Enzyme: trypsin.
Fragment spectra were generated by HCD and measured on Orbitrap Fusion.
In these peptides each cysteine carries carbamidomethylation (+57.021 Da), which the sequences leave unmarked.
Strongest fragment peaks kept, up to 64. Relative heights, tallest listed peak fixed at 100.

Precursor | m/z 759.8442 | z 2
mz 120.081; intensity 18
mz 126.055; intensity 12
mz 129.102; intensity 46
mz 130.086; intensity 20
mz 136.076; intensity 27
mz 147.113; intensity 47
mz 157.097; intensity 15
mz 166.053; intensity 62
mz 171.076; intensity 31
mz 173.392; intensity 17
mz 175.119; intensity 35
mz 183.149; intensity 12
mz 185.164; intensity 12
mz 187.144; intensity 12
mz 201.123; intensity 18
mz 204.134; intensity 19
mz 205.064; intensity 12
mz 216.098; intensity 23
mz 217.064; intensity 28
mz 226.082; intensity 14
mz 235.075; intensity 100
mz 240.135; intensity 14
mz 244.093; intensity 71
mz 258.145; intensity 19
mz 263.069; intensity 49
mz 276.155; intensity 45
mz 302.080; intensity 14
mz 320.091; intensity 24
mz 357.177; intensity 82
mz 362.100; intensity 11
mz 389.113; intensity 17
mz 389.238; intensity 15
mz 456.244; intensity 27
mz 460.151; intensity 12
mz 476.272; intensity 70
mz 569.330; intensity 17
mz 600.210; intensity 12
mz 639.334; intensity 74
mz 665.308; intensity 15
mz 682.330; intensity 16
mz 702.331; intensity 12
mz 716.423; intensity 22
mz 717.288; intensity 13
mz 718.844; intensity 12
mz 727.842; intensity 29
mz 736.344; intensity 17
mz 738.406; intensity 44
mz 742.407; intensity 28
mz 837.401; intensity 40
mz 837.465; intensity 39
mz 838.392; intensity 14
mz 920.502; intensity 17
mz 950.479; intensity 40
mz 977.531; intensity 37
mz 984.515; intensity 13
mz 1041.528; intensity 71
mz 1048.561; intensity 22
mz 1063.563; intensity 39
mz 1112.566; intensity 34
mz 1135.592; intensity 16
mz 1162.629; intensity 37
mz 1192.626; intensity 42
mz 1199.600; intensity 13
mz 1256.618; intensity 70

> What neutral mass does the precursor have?
A neutral mass of 1517.674 Da follows from (m/z − 1.00728) × 2.

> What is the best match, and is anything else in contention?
{"DM[Oxidation]GSAGM[Oxidation]VVYSIEK": 0.99}

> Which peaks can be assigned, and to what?
129.102 y1-H2O; 130.086 y1-NH3; 136.076 immonium Y; 147.113 y1; 201.123 internal-SI; 205.064 internal-M[Oxidation]G; 216.098 internal-GSA; 235.075 a2; 258.145 y2-H2O; 263.069 b2; 276.155 y2; 302.080 b3-H2O; 320.091 b3; 389.113 b4-H2O; 389.238 y3; 460.151 b5-H2O; 476.272 y4; 639.334 y5; 702.331 y13^2+; 717.288 b8-CH4SO; 727.842 parent-CH4SO^2+; 738.406 y6; 837.465 y7; 977.531 y9-CH4SO; 984.515 y8; 1041.528 y9; 1048.561 y10-CH4SO; 1112.566 y10; 1135.592 y11-CH4SO; 1192.626 y12-CH4SO; 1199.600 y11; 1256.618 y12

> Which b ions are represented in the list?
b2 and b3.

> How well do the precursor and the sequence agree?
The calculated m/z is 759.8444, so the error is -0.2 ppm.